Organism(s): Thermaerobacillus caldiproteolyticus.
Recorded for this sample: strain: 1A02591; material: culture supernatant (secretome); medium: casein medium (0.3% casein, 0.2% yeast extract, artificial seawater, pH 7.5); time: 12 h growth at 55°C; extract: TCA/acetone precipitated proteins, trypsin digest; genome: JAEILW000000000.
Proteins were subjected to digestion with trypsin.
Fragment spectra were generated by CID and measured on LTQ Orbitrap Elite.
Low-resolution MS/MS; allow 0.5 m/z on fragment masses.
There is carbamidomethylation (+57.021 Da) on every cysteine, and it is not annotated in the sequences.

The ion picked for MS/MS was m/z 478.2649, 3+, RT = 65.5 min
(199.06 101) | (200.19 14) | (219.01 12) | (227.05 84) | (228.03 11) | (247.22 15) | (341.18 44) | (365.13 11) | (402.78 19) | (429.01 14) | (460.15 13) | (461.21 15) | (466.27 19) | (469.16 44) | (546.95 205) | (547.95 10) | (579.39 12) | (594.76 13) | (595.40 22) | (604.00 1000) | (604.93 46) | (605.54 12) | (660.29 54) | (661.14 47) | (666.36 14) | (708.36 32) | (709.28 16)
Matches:
  IINPTTDVFEKR (90%)
Modified residues: none; Chemical formula: C64H105N17O20; Precursor mass error: +0.5 ppm; Explained intensity: 75%; Bonds covered: 2 of 11; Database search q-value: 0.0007; Source protein: O-succinylhomoserine sulfhydrylase (HNR31_001906, A0A7V9Z6W7); Position in protein: 61-72; Observed mass: 1431.773 Da
Peak assignments:
(199.06 101) = a2 | (200.19 14) = ? | (219.01 12) = ? | (227.05 84) = b2 | (228.03 11) = ? | (247.22 15) = ? | (341.18 44) = b3 | (365.13 11) = ? | (402.78 19) = ? | (429.01 14) = ? | (460.15 13) = ? | (461.21 15) = ? | (466.27 19) = ? | (469.16 44) = ? | (546.95 205) = y9^2 | (547.95 10) = ? | (579.39 12) = ? | (594.76 13) = ? | (595.40 22) = ? | (604.00 1000) = y10^2 | (604.93 46) = ? | (605.54 12) = ? | (660.29 54) = ? | (661.14 47) = ? | (666.36 14) = ? | (708.36 32) = ? | (709.28 16) = ?